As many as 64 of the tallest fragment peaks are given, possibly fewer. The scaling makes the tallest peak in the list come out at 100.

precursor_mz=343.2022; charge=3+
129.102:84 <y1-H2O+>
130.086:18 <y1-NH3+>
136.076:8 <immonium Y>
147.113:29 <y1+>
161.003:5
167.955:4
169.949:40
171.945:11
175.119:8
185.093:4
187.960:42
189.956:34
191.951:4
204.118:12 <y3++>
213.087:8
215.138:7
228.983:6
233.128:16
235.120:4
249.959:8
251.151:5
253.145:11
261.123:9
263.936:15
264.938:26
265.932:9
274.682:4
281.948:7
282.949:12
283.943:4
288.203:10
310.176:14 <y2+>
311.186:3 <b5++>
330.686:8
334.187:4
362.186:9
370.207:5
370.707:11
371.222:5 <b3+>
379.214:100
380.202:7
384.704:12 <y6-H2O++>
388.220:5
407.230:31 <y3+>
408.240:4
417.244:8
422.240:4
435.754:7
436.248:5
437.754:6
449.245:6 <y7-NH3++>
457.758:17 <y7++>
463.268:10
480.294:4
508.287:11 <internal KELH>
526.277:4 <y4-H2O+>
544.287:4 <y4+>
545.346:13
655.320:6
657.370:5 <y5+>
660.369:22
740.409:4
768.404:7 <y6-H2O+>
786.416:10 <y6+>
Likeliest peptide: LKELHPYK (confident, 99%)
PTMs: none; Chemical formula: C49H78N12O12; Calculated monoisotopic mass: 1026.5862 Da; Bonds covered: 7 of 7; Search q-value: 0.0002; Neutral mass: 1026.585 Da

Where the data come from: Sample conditions: organism: Metallosphaera javensis and Candidatus Micrarchaeota ARM-1; material: whole cells; treatment: co-culture with symbiont ARM-1. Proteins were cut into peptides with trypsin. These are HCD spectra acquired on Orbitrap Exploris 480.